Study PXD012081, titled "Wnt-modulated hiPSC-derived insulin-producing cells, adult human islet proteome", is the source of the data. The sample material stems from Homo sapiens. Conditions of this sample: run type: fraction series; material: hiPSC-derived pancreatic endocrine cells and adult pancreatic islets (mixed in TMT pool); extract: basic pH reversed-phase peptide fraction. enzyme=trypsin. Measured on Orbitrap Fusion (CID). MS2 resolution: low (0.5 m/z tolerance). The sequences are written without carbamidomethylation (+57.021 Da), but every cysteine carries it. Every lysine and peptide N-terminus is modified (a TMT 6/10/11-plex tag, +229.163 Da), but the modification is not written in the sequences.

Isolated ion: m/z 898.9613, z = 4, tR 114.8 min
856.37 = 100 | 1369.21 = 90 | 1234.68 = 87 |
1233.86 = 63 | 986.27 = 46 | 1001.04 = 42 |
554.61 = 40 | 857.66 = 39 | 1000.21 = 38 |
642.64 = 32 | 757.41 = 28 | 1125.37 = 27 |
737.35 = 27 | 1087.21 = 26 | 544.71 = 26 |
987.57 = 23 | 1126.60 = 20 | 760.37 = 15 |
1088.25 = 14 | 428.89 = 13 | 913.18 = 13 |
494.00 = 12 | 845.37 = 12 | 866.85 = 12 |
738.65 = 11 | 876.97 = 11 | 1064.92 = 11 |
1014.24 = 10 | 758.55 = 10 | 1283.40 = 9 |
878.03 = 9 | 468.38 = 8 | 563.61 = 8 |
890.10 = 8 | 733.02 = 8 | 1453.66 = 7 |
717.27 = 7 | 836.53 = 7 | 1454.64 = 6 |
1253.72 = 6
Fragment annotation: 760.37 (y7); 986.27 (y9); 494.00 (y9^2); 1087.21 (y10); 1283.40 (y12); 642.64 (y12^2); 857.66 (y16^2); 1000.21 (y19^2); 1064.92 (y20^2); 1233.86 (y23^2); 757.41 (b5); 856.37 (b6); 1125.37 (b9); 733.02 (b12^2); 845.37 (b14^2); 758.55 (b5 isotope); 1088.25 (y10 isotope)
Proposed peptide: TPETVVPTAPELQPSTSTDQPVTPEPTSQATR isolated at M+1 80%